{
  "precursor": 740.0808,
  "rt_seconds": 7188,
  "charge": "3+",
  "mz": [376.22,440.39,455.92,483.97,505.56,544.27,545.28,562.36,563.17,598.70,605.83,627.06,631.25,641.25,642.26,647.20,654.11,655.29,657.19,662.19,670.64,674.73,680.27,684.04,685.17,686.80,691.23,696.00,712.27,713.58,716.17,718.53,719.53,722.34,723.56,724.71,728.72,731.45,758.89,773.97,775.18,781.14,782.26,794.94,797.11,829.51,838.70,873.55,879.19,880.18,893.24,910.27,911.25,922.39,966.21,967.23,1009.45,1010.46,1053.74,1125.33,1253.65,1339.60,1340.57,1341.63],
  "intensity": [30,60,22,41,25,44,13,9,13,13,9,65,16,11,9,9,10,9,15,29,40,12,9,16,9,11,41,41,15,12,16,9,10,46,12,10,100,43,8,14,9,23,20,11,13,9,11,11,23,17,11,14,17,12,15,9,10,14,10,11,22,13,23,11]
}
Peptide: (+229.16)-NQLVLIVNESPAS(+79.97)PAK(+229.16) - 99%
Molecular formula: C90[13C]8H167N22[15N]2O31P
Mass error: +1.3 ppm
Explained intensity: 30%
Cleavages seen: 6 of 15
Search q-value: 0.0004
Assignments: 376.22 y1 | 440.39 y6(2+) | 483.97 y7(2+) | 544.27 y3 | 545.28 y3+i | 562.36 b8(2+) | 627.06 b9(2+) | 670.64 b10(2+) | 879.19 y6 | 966.21 y7 | 967.23 y7+i | 1009.45 b7 | 1339.60 b10

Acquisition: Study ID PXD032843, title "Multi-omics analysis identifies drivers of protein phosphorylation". This sample is of Mus musculus origin. Conditions of this sample: strain: Collaborative Cross strains (mixed in multiplex); material: liver; treatment: fasted 6 hours; extract: Fe-NTA phosphopeptide enrichment; multiplexed samples: male and female mice of 58 Collaborative Cross strains plus pooled reference. Cleavage enzyme: trypsin. The spectra were recorded with CID fragmentation. Fragments were measured at unit resolution, so match them within 0.5 m/z.